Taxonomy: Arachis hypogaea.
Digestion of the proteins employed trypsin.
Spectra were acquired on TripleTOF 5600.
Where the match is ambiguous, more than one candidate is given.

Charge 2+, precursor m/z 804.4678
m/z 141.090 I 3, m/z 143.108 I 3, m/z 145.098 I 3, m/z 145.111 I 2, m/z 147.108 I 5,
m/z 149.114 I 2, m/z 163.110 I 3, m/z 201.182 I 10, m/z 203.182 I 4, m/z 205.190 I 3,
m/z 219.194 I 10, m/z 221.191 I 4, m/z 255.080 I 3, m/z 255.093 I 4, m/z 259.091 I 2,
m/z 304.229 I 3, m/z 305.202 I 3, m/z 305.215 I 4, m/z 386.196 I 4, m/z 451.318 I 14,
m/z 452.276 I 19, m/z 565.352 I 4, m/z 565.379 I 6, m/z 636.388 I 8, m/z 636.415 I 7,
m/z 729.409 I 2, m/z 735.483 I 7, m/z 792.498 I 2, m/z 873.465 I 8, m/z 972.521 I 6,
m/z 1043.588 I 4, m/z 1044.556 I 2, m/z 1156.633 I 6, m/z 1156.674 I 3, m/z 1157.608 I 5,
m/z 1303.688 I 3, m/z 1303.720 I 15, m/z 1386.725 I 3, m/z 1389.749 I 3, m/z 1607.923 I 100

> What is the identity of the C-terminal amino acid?
Lysine, i.e. K.

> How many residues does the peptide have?
9 residues.

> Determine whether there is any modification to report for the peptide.
Yes, this peptide carries an iTRAQ 8-plex tag on the N-terminus and an iTRAQ 8-plex tag on K9.

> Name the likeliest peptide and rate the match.
(+304.21)-FLAVGSYDK(+304.21) 99%

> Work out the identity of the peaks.
305.215 [intact tag]; 451.318 [y1]; 452.276 [b1]; 729.409 [y3]; 735.483 [b4]; 792.498 [b5]; 873.465 [y5]; 972.521 [y6]; 1043.588 [y7]; 1156.633 [y8]; 1157.608 [b8]; 1607.923 [prec]

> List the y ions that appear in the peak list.
y1, y3, y5, y6, y7 and y8.